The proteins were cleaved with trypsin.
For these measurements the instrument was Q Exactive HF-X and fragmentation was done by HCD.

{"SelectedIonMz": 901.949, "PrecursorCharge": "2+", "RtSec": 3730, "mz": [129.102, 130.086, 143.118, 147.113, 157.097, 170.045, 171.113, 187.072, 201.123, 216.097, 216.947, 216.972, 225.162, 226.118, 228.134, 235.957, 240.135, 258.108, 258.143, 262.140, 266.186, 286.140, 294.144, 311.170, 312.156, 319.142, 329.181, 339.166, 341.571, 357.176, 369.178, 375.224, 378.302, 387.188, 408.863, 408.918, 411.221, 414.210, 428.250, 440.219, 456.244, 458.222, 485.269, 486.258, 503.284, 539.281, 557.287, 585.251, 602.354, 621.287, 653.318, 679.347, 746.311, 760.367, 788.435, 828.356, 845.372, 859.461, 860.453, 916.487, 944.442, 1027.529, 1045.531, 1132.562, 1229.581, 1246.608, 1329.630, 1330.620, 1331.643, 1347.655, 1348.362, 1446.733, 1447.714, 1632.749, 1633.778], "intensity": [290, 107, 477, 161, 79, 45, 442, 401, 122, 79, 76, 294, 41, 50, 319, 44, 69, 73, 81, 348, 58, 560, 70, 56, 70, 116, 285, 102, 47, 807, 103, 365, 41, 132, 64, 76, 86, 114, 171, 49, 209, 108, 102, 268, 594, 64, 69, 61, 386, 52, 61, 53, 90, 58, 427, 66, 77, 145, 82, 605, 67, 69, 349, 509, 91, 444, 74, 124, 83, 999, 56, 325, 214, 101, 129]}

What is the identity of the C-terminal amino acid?
Lysine, written K.

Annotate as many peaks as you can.
129.102 y1-18, 130.086 y1-17, 143.118 a2, 147.113 y1, 157.097 internal VG, 171.113 b2, 187.072 internal GE, 201.123 internal VT, 216.097 internal TN, 228.134 b3, 258.108 internal EGA, 262.140 y2, 286.140 internal VGE, 329.181 a4, 339.166 b4-18, 357.176 b4, 375.224 y3, 387.188 internal GEVT, 414.210 internal WVQ, 428.250 a5, 456.244 b5, 485.269 y4-18, 486.258 y4-17, 503.284 y4, 539.281 b6-18, 557.287 b6, 602.354 y5, 788.435 y6, 859.461 y7, 916.487 y8, 1027.529 y9-18, 1045.531 y9, 1132.562 y10, 1229.581 y11-17, 1246.608 y11, 1329.630 y12-18, 1330.620 y12-17, 1347.655 y12, 1446.733 y13

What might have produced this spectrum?
  AVGEVTNSEGAWVQLDK, 99%

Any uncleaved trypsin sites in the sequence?
Count: 0.

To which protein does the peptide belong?
E3 ubiquitin-protein ligase MYCBP2 (Mycbp2, Q7TPH6), residues 2645 to 2661.

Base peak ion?
m/z 1347.655 is assigned as y12, that is, the last 12 residues (TNSEGAWVQLDK), charge 1+.